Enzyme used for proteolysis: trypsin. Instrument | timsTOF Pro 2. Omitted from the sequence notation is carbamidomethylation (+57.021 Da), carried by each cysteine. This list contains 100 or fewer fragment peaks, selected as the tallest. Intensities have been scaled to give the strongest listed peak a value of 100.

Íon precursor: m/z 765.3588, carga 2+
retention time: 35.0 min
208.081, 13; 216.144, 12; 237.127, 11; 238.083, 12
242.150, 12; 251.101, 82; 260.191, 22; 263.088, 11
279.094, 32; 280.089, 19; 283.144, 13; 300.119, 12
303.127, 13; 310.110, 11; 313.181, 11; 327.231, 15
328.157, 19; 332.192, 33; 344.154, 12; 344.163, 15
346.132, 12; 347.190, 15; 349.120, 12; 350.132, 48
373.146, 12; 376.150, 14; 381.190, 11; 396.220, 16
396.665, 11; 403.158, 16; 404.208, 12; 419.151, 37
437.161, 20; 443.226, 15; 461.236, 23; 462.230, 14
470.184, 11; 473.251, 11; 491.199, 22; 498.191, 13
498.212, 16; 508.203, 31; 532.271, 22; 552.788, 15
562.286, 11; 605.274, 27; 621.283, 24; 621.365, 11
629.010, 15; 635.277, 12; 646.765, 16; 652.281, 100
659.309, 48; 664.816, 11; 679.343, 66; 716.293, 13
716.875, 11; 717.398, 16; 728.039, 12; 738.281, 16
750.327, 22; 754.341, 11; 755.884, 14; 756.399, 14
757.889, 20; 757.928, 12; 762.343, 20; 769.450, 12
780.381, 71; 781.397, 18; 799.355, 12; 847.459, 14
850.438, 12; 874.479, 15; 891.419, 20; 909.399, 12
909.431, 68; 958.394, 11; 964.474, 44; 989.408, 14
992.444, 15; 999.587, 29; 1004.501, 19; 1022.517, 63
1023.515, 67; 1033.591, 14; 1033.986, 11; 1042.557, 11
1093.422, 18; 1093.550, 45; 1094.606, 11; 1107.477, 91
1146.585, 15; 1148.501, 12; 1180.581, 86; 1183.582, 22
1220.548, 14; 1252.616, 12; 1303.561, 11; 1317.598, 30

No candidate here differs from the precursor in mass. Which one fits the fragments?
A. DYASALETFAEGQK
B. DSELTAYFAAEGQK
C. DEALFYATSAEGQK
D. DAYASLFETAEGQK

A - DYASALETFAEGQK.

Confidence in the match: very strong
Marked peaks: 332.192 is y3; 461.236 is y4; 532.271 is y5; 679.343 is y6; 780.381 is y7; 909.431 is y8; 1022.517 is y9; 1093.550 is y10; 1180.581 is y11; 279.094 is b2; 350.132 is b3; 437.161 is b4; 508.203 is b5; 621.283 is b6; 750.327 is b7; 443.226 is y4-H2O; 891.419 is y8-H2O; 1004.501 is y9-H2O; 419.151 is b4-H2O; 251.101 is a2; 1023.515 is y9 M+1